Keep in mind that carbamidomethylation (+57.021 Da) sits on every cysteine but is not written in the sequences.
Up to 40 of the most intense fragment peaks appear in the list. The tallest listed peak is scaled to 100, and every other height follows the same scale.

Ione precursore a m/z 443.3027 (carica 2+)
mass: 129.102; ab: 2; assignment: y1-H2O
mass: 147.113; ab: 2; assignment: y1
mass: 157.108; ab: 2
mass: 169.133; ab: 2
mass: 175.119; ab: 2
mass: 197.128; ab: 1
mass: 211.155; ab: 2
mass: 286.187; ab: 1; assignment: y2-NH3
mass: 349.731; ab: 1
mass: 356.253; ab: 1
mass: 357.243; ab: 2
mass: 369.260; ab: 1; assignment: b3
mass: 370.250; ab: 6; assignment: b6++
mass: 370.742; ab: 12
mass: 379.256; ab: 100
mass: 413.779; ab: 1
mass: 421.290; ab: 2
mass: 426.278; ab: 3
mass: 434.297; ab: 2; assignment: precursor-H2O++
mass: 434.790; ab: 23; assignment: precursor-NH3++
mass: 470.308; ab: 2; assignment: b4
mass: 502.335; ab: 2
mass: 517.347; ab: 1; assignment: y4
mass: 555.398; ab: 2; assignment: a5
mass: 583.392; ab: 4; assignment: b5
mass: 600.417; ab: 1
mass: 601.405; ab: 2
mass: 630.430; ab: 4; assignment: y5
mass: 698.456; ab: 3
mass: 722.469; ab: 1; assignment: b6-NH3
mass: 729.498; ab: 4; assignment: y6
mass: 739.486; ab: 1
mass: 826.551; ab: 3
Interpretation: RVITLRK
Confidence: 95%
Alternatives: RVLTLRK, 5%
The sequence fits with Ile and with Leu.
Explained intensity: 28%
From protein: 60S ribosomal protein L3 (LOC113506956, A0A7E5WYP5)
Measured neutral mass: 884.591 Da
Residues the ladder does not order: none

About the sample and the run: Organism(s): Trichoplusia ni. Experimental condition: strain: High Five cells; material: purified recombinant human UBR4/KCMF1/CALM1 complex with copurified insect proteins; extract: HisTrap affinity and size-exclusion purification. Digestion enzyme: trypsin. The spectra come from Orbitrap Exploris 480, and fragmentation was by HCD.